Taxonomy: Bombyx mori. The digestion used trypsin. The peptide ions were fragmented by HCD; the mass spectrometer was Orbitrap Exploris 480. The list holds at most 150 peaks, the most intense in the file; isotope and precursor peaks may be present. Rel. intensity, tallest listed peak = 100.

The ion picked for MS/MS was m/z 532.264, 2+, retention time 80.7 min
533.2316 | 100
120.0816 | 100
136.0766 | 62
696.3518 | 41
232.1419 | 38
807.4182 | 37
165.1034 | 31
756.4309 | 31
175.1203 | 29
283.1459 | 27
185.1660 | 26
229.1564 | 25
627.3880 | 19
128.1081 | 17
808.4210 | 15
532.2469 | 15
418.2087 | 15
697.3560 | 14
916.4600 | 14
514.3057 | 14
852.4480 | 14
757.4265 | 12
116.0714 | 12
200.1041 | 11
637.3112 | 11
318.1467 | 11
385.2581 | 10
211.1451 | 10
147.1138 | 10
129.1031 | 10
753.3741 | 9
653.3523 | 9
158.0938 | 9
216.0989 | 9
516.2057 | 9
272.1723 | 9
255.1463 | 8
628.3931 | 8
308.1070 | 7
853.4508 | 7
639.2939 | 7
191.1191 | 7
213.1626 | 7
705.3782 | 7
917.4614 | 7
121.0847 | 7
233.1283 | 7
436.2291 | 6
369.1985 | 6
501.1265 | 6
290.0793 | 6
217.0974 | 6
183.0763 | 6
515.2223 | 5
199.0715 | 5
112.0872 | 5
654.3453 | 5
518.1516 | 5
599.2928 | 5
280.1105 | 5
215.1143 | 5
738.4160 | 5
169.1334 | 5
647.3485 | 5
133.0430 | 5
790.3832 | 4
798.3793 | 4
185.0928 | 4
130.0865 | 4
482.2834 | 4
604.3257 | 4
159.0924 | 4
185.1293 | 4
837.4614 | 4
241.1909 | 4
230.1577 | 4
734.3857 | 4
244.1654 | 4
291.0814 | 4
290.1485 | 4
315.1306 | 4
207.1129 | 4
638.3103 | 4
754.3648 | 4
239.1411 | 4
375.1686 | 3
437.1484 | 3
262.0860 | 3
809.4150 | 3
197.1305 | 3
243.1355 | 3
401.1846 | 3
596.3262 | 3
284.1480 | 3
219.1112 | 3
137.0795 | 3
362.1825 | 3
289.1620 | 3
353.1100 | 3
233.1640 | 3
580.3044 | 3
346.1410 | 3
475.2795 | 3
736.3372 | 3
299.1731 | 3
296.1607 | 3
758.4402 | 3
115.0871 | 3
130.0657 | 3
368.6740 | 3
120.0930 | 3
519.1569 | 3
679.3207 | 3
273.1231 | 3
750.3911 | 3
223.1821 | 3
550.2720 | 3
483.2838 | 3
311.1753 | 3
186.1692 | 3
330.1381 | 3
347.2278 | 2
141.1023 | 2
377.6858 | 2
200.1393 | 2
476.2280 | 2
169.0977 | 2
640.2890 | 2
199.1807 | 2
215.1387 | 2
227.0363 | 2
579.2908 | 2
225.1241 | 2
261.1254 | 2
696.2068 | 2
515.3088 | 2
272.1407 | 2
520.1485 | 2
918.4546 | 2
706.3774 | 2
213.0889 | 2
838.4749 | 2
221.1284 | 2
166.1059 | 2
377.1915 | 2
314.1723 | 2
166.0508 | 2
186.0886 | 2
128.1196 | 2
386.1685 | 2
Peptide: FC(cam)ELELPR
Probability: 0.90
Calculated monoisotopic mass: 1062.5168 Da
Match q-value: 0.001
Protein match: TRAF-type domain-containing protein (A0A8R2AUX7)
Position in protein: 89-96
Ion assignments: y1 = 175.1203 | y2 = 272.1723 | y3 = 385.2581 | y4 = 514.3057 | y5 = 627.3880 | y6 = 756.4309 | y7 = 916.4600 | b2 = 308.1070 | b3 = 437.1484 | y1-NH3 = 158.0938 | y2-NH3 = 255.1463 | y6-H2O = 738.4160 | a2 = 280.1105 | imm R-NH3 = 112.0872 | imm F = 120.0816 | imm C(cam) = 133.0430 | imm F 13C = 121.0847 | y4 13C = 515.3088 | y5 13C = 628.3931 | y7 13C = 917.4614